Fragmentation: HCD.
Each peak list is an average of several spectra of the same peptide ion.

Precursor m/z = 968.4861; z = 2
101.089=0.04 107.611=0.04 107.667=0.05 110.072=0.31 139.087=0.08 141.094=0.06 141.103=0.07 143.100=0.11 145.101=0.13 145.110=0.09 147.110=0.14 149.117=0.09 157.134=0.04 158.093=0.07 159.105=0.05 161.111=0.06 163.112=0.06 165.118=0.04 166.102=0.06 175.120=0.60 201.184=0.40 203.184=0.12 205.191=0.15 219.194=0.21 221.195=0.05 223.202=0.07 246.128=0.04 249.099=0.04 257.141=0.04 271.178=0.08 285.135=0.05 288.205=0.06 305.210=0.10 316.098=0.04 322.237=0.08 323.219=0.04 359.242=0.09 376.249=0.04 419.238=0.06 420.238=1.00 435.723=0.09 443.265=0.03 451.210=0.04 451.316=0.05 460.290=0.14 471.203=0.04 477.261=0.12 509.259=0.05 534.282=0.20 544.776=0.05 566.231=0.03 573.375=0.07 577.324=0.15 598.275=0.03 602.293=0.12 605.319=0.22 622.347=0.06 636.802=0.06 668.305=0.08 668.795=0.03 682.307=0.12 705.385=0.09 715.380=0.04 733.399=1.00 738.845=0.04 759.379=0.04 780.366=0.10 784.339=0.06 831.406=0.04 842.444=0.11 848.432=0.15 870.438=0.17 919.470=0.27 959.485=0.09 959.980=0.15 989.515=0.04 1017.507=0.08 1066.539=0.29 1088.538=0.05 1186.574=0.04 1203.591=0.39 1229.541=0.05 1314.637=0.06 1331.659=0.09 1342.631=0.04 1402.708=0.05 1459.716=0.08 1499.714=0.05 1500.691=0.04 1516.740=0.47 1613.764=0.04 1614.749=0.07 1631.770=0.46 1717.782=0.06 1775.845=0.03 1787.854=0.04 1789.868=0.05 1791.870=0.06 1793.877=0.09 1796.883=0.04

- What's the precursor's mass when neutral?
  Applying (m/z − 1.00728) × 2 yields 1934.958 Da.

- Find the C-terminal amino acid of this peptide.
  Arginine, written R.

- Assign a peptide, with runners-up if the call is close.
  [iTRAQ8plex]-DGGAQHFADC[Carbamidomethyl]ITAIR
Confidence: confident, 99%

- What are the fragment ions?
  [(175.12, "y1"), (288.21, "y2"), (359.24, "y3"), (460.29, "y4"), (573.38, "y5"), (848.43, "y7"), (919.47, "y8"), (1066.54, "y9"), (1331.66, "y11"), (1402.71, "y12"), (1459.72, "y13"), (1516.74, "y14"), (420.24, "b1"), (477.26, "b2"), (534.28, "b3"), (605.32, "b4"), (870.44, "b6"), (1017.51, "b7"), (509.26, "b7++"), (1088.54, "b8"), (544.78, "b8++"), (1203.59, "b9"), (602.29, "b9++"), (682.31, "b10++"), (738.85, "b11++"), (158.09, "y1-NH3"), (271.18, "y2-NH3"), (443.27, "y4-NH3"), (831.41, "y7-NH3"), (1314.64, "y11-NH3"), (1499.71, "y14-NH3"), (715.38, "b5-H2O"), (780.37, "b12-H2O++"), (1631.77, "b13-NH3"), (577.32, "a4"), (842.44, "a6"), (989.52, "a7"), (959.49, "parent-H2O++"), (959.98, "parent-NH3++"), (257.14, "internal HF-CO"), (285.14, "internal HF"), (471.20, "internal HFAD"), (110.07, "Imm-H"), (305.21, "cleaved tag")]

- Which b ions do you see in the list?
  b1, b2, b3, b4, b6, b7, b8, b9, b10 and b11.